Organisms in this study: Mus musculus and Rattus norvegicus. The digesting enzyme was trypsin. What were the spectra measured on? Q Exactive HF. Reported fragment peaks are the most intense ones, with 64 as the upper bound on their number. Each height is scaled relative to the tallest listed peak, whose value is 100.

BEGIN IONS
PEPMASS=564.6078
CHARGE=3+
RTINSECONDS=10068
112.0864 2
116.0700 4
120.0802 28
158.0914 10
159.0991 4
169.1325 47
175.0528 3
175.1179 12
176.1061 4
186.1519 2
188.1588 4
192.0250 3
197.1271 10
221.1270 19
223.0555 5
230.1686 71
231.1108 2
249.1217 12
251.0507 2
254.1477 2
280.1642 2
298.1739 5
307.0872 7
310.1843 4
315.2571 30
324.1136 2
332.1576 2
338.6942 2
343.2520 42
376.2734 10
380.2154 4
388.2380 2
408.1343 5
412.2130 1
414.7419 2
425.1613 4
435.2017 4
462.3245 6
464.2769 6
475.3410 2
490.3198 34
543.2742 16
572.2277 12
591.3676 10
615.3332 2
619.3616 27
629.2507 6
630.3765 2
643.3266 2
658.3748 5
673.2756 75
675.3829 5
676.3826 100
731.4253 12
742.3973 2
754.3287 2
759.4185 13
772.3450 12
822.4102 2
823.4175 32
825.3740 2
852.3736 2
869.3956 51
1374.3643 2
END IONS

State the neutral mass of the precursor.
From (m/z − 1.00728) × 3 we get 1690.802 Da.

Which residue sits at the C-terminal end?
R, that is, arginine.

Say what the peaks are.
112.0864 is R-NH3 immonium, 120.0802 is F immonium, 158.0914 is y(1)-NH3, 169.1325 is int(PV-CO), 175.1179 is y(1), 197.1271 is int(PV), 221.1270 is int(TF-CO), 223.0555 is int(TC(mmts)-CO), 230.1686 is intact tag, 231.1108 is int(TF-H2O), 249.1217 is int(TF), 251.0507 is int(TC(mmts)), 280.1642 is int(PVT-H2O), 298.1739 is int(PVT), 307.0872 is y(2)-NH3, 315.2571 is a(1), 324.1136 is y(2), 343.2520 is b(1), 408.1343 is y(3)-NH3, 425.1613 is y(3), 435.2017 is y(7)++, 462.3245 is a(2), 490.3198 is b(2), 543.2742 is p-CH4SO+++, 572.2277 is y(4), 591.3676 is a(3), 619.3616 is b(3), 658.3748 is b(4)-H2O, 673.2756 is y(5), 676.3826 is b(4), 754.3287 is y(6)-H2O, 759.4185 is b(5)-CH4SO, 772.3450 is y(6), 823.4175 is b(5), 852.3736 is y(7)-NH3, 869.3956 is y(7)

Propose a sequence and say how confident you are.
  (tmt)-IFEGM(ox)PVTFTC(mmts)R, 0.99

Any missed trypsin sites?
None were missed.